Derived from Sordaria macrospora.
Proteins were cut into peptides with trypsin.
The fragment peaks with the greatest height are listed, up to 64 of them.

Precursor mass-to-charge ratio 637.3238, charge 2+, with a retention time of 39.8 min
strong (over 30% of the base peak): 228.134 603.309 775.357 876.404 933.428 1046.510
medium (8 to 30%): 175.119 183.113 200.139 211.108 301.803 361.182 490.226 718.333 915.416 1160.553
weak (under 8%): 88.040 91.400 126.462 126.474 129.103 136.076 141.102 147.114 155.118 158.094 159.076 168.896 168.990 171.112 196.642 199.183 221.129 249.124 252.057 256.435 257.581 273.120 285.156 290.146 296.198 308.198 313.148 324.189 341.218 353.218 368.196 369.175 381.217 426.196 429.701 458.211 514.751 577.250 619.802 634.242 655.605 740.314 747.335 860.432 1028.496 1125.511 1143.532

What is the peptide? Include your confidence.
INLGTGDIEADR
Confidence: high, 99%

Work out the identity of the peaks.
175.12 -> y1 | 290.15 -> y2 | 361.18 -> y3 | 490.23 -> y4 | 603.31 -> y5 | 718.33 -> y6 | 775.36 -> y7 | 876.40 -> y8 | 933.43 -> y9 | 1046.51 -> y10 | 1160.55 -> y11 | 228.13 -> b2 | 341.22 -> b3 | 158.09 -> y1-NH3 | 273.12 -> y2-NH3 | 429.70 -> y8-H2O++ | 915.42 -> y9-H2O | 458.21 -> y9-H2O++ | 1028.50 -> y10-H2O | 514.75 -> y10-H2O++ | 1143.53 -> y11-NH3 | 211.11 -> b2-NH3 | 324.19 -> b3-NH3 | 200.14 -> a2 | 159.08 -> internal GT | 171.11 -> internal LG | 285.16 -> internal NLG | 88.04 -> immonium D